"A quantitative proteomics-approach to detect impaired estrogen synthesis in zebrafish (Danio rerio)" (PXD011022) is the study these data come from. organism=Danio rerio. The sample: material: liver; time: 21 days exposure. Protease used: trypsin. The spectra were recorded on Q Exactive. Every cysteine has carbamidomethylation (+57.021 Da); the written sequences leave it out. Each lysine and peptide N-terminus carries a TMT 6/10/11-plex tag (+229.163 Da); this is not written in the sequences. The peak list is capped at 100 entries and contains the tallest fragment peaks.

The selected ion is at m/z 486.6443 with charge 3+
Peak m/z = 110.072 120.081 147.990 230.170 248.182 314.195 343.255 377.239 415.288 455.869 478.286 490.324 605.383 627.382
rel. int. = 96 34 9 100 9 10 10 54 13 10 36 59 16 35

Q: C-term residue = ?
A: Lysine (K)

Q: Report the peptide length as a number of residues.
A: 8 amino acid residues.

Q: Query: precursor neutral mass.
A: 1456.911 Da, obtained as 3 × (m/z − 1.00728).

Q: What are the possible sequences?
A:
1) FLHLLTQK - 0.95

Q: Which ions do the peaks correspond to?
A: 605.383 is y3, 377.239 is b1, 490.324 is b2, 627.382 is b3, 314.195 is b3(2+), 110.072 is H immonium, 120.081 is F immonium, 230.170 is intact tag